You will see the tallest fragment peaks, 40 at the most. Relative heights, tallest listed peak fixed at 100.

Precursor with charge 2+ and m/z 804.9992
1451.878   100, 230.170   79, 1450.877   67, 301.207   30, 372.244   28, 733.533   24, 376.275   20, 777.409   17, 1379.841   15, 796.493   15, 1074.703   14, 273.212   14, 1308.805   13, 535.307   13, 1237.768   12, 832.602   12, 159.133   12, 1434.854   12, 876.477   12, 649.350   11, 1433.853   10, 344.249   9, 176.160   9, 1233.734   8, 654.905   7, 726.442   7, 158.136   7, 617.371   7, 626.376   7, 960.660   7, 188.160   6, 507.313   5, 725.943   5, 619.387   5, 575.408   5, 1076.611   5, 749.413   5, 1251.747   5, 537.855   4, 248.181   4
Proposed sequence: [TMT6plex]-AAYNQVK[TMT6plex]K[TMT6plex]
Chance of being right: 99%
PTMs: a TMT 6/10/11-plex tag on the N-terminus, a TMT 6/10/11-plex tag on K7 and a TMT 6/10/11-plex tag on K8
Chemical formula: C65[13C]12H128N15[15N]3O18
Theoretical neutral mass: 1607.9968 Da
Share of listed intensity explained: 57%
Observed mass: 1607.984 Da
Assignments:
1451.878   100 ?, 230.170   79 tag ion, 1450.877   67 ?, 301.207   30 b1, 372.244   28 b2, 733.533   24 y2, 376.275   20 y1, 777.409   17 b5, 1379.841   15 ?, 796.493   15 precursor-NH3++, 1074.703   14 y5, 273.212   14 a1, 1308.805   13 y7, 535.307   13 b3, 1237.768   12 y6, 832.602   12 y3, 159.133   12 ?, 1434.854   12 ?, 876.477   12 b6, 649.350   11 b4, 1433.853   10 ?, 344.249   9 a2, 176.160   9 ?, 1233.734   8 b7, 654.905   7 y7++, 726.442   7 ?, 158.136   7 ?, 617.371   7 b7++, 626.376   7 ?, 960.660   7 y4, 188.160   6 ?, 507.313   5 a3, 725.943   5 ?, 619.387   5 y6++, 575.408   5 ?, 1076.611   5 ?, 749.413   5 a5, 1251.747   5 ?, 537.855   4 y5++, 248.181   4 ?

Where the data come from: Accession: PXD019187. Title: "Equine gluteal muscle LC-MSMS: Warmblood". Species of origin: Equus caballus. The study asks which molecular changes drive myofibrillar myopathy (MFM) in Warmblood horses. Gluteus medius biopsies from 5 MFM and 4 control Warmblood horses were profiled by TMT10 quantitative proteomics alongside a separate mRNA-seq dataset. Proteins were digested with trypsin. Data acquired on Q Exactive HF.